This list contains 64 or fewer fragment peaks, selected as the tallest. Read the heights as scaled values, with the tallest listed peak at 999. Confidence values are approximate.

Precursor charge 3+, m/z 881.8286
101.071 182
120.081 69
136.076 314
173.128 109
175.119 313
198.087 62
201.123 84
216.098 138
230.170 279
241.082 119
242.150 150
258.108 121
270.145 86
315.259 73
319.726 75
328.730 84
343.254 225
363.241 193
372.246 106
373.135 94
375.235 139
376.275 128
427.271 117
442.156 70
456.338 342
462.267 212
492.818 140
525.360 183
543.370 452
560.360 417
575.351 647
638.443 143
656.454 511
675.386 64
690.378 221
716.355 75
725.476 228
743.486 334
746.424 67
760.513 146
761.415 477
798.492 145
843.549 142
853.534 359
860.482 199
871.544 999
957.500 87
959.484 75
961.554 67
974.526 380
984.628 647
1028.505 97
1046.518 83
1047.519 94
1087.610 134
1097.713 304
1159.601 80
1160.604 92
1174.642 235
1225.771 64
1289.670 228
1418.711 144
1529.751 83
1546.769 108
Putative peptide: [+229.1629]-IISLSQLLQEDSLNVADLSSLR (confident, 99%)
Mods: a TMT 6/10/11-plex tag on the N-terminus
Elemental formula: C112[13C]4H200N29[15N]O39
Precursor mass error: -2.0 ppm
Protein match: Proteasome activator complex subunit 2 (Psme2, P97372)
Species: Mus musculus
Measured neutral mass: 2642.464 Da
Interpreted peaks:
* 101.07 = immonium Q
* 173.13 = int(IS-CO)
* 175.12 = y1
* 198.09 = int(SQ-H2O)
* 201.12 = int(IS)
* 216.10 = int(SQ)
* 230.17 = whole tag
* 242.15 = int(QL)
* 258.11 = int(QE)
* 315.26 = a1
* 343.25 = b1
* 373.14 = int(QED)
* 375.24 = y3
* 456.34 = b2
* 462.27 = y4
* 525.36 = b3-H2O
* 543.37 = b3
* 575.35 = y5
* 638.44 = b4-H2O
* 656.45 = b4
* 690.38 = y6
* 725.48 = b5-H2O
* 743.49 = b5
* 761.42 = y7
* 843.55 = a6
* 853.53 = b6-H2O
* 860.48 = y8
* 871.54 = b6
* 957.50 = y9-NH3
* 974.53 = y9
* 984.63 = b7
* 1087.61 = y10
* 1097.71 = b8
* 1174.64 = y11
* 1225.77 = b9
* 1289.67 = y12
* 1418.71 = y13
* 1529.75 = y14-NH3
* 1546.77 = y14
Likely also present: [+229.1629]-NWEGLESLYATLTSVADPSK[+229.1629] (3+, m/z 880.47): y1 376.28, y3 560.36, y4 675.39, b4 716.36, y5 746.42

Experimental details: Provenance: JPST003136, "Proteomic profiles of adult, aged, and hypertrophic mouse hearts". The sample analysed here came from Mus musculus. Conditions of this sample: strain: C57BL/6J; material: heart left ventricle. Peptides were produced with trypsin as the protease. Measured on Q Exactive (HCD).